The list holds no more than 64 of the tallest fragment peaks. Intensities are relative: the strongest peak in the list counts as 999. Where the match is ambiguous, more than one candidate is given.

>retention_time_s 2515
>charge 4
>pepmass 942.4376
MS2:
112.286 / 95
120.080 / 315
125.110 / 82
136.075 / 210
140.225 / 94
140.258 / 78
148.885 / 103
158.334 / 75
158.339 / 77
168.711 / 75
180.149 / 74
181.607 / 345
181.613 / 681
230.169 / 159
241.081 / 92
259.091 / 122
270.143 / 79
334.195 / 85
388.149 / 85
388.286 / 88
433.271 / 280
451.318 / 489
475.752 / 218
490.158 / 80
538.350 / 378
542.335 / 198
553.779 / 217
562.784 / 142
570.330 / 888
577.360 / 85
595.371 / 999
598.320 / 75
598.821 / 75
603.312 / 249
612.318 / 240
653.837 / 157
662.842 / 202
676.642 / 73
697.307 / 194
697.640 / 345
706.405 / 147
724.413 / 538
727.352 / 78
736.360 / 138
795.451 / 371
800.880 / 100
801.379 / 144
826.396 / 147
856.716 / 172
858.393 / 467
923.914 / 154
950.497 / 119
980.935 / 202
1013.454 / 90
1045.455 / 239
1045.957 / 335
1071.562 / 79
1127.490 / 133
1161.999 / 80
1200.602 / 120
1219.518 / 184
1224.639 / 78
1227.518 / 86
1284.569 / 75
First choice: [+304.2071]-QHPPADSSVTM[+15.9949]EDMNEYSNIEEFAEGSK[+304.2071], firm
PTMs: a TMTpro tag on the N-terminus, oxidation on M11 and a TMTpro tag on K28; Monoisotopic mass: 3765.7271 Da; Bonds covered: 21 of 27; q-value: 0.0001; Protein match: Heterogeneous nuclear ribonucleoprotein D-like (HNRNPDL, O14979); Residues: 110-137; Measured neutral mass: 3765.721 Da; Order not shown by the fragments: P4-D6, Y17-N19, E22-F23
Labelled peaks: y1 451.318, y2 538.350, y3 595.371, y4 724.413, y5 795.451, y7 1071.562, y8 1200.602, b1 433.271, b2 570.330, b3++ 334.195, b6 950.497, b6++ 475.752, b8++ 562.784, b9++ 612.318, b10++ 662.842, b11++ 736.360, b12++ 800.880, b13++ 858.393, b14++ 923.914, b15++ 980.935, b16++ 1045.455, b19++ 1227.518, y3-H2O 577.360, y4-H2O 706.405, b8-H2O++ 553.779, b9-H2O++ 603.312, b10-H2O++ 653.837, b11-H2O++ 727.352, b18-NH3++ 1161.999, a2 542.335, int EE-H2O 241.081, int EE 259.091, int EDMN 490.158, imm F 120.080, imm Y 136.075, b12++ isotope 801.379, b16++ isotope 1045.957

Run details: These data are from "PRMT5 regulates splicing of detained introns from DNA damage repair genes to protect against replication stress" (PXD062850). Sampled organism(s): Homo sapiens. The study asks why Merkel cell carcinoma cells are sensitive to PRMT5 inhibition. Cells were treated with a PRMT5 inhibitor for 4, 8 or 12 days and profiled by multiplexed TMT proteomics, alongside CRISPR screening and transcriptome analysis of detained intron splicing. Urea lysis, reduction and alkylation, chloroform-methanol precipitation, LysC/trypsin digestion, TMT labelling, basic pH reversed-phase fractionation (96 concatenated to 24, 12 analysed), LC-MS/MS on Orbitrap Eclipse. Conditions of this sample: material: Merkel cell carcinoma cells. The digesting enzyme was trypsin. MS/MS on Orbitrap Eclipse, fragmentation by HCD.